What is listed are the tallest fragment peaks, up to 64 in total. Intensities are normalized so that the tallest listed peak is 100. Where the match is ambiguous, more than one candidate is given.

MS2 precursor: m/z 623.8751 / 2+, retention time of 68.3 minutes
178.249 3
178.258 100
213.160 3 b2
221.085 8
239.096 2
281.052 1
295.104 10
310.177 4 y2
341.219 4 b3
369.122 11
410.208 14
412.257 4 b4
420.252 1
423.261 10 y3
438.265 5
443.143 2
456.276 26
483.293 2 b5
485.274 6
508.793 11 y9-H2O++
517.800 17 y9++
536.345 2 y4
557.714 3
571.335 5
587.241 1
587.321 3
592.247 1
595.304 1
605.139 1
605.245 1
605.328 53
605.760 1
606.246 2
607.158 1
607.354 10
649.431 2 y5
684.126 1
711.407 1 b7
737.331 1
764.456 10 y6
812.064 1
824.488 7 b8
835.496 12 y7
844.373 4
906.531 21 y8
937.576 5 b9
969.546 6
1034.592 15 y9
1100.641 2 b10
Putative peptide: VLQAADILLYK
Certainty: 99%
PTMs: none
Chemical formula: C59H99N13O16
From protein: Tryptophan--tRNA ligase, mitochondrial (WARS2, Q9UGM6)
Location: 162-172
Taxon: Homo sapiens
Neutral mass: 1245.736 Da

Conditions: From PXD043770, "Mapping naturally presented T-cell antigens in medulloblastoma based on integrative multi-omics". Organism of origin: Homo sapiens. The sample: material: brain tumor tissue; clinical group: medulloblastoma; extract: HLA class I immunoprecipitation (W6/32). Prep note: protease digestion skipped. Data were collected with CID fragmentation on Orbitrap Fusion Lumos.